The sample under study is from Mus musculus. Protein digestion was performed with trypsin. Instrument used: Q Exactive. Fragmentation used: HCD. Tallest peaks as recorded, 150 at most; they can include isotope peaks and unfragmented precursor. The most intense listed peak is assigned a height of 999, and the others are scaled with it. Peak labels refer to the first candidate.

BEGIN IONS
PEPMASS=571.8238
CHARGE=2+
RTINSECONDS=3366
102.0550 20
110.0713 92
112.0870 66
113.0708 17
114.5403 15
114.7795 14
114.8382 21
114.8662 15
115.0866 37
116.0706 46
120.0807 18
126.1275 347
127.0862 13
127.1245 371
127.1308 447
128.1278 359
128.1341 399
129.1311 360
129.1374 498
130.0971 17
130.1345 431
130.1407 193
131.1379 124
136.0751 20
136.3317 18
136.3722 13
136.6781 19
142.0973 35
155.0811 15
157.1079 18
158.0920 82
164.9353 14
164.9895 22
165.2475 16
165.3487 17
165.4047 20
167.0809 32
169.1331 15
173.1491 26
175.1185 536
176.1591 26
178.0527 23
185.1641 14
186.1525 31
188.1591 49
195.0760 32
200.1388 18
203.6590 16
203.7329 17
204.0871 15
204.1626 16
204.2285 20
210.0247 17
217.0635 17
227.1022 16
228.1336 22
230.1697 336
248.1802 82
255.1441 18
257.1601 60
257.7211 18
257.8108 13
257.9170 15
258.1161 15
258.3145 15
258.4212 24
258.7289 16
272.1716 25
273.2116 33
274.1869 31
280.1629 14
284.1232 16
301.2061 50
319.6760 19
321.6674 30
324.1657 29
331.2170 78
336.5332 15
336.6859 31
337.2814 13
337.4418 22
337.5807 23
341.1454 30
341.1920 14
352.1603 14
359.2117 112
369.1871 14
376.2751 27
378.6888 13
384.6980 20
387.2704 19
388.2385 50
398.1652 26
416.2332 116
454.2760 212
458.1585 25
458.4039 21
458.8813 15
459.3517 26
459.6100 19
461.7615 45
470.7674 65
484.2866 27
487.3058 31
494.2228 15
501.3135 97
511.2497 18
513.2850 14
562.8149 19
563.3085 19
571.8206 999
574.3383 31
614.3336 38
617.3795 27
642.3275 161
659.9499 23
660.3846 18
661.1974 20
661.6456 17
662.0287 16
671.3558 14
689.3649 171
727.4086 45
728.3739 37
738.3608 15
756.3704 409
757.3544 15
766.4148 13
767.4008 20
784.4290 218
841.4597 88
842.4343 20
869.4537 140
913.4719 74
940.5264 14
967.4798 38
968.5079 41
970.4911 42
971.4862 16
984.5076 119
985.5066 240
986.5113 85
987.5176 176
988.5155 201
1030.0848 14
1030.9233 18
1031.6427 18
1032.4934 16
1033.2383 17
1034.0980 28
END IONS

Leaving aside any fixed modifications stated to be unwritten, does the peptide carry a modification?
Yes. Mods: a TMT 6/10/11-plex tag on the N-terminus.

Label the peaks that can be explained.
175.1185 [y_1]; 274.1869 [y_2]; 387.2704 [y_3]; 501.3135 [y_4]; 727.4086 [y_6]; 784.4290 [y_7]; 359.2117 [b_1]; 416.2332 [b_2]; 513.2850 [b_3]; 642.3275 [b_4]; 756.3704 [b_5]; 869.4537 [b_6]; 157.1079 [y_1-18]; 158.0920 [y_1-17]; 257.1601 [y_2-17]; 484.2866 [y_4-17]; 766.4148 [y_7-18]; 767.4008 [y_7-17]; 738.3608 [b_5-18]; 331.2170 [a_1]; 388.2385 [a_2]; 614.3336 [a_4]; 728.3739 [a_5]; 841.4597 [a_6]; 562.8149 [parent-18(2+)]; 563.3085 [parent-17(2+)]; 571.8206 [parent(2+)]; 284.1232 [internal-GPE]; 341.1454 [internal-PEN]; 398.1652 [internal-GPEN]; 102.0550 [imm E]; 112.0870 [imm R-17]; 230.1697 [intact tag]; 126.1275 [reporter]; 127.1245 [reporter]; 127.1308 [reporter]; 128.1278 [reporter]; 128.1341 [reporter]; 129.1311 [reporter]; 129.1374 [reporter]; 130.1345 [reporter]; 130.1407 [reporter]; 131.1379 [reporter]

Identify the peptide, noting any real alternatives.
[TMT6plex]-EGPENIVR - very likely, 90%

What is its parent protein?
Tether containing UBX domain for GLUT4 (Aspscr1, Q8VBT9), residues 86 to 93.